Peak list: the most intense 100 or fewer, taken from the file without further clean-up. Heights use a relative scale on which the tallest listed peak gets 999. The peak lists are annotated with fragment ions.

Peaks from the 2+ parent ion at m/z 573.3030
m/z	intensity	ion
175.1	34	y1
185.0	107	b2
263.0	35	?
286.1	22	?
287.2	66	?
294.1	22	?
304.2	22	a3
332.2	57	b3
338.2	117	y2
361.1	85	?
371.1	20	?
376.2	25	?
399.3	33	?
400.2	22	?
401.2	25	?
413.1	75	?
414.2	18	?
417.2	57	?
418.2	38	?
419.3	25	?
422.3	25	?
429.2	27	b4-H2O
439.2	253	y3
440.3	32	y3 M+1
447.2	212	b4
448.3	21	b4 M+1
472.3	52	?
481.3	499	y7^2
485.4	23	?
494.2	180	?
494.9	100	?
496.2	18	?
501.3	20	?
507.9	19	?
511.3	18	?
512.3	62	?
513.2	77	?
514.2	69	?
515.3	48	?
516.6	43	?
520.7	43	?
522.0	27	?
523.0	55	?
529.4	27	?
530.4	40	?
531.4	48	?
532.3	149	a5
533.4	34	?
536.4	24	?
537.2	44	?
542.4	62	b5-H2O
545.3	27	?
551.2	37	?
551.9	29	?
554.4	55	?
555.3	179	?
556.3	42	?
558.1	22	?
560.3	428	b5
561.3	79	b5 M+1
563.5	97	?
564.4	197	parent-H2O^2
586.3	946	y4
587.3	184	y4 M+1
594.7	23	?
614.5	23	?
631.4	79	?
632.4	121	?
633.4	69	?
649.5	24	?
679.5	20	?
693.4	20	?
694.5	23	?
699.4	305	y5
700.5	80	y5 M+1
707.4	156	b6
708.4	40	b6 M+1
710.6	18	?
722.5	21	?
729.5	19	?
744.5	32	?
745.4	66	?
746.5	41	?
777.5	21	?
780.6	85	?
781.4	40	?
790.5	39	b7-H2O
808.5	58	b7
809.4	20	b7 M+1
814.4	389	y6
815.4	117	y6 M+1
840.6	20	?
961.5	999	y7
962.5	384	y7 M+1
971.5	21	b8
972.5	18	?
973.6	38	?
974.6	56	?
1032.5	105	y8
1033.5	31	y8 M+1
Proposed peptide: LAFDIFTYR - near certain
Chemical formula: C56H80N12O14
Error: -0.2 ppm
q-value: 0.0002
Order not fixed by the main ion series: none

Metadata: Sample conditions: run type: fraction series; organism: Methanosaeta and Candidatus Velamenicoccus archaeovorus (enrichment culture); material: cells; medium: methanogenic medium with limonene as carbon source; extract: 10 000 S pellet (10kS cells); fraction: gel slice 01. Peptides were produced with trypsin as the protease. How were the spectra acquired? On LTQ Orbitrap Velos, using CID. Fragments were measured at unit resolution, so match them within 0.5 m/z.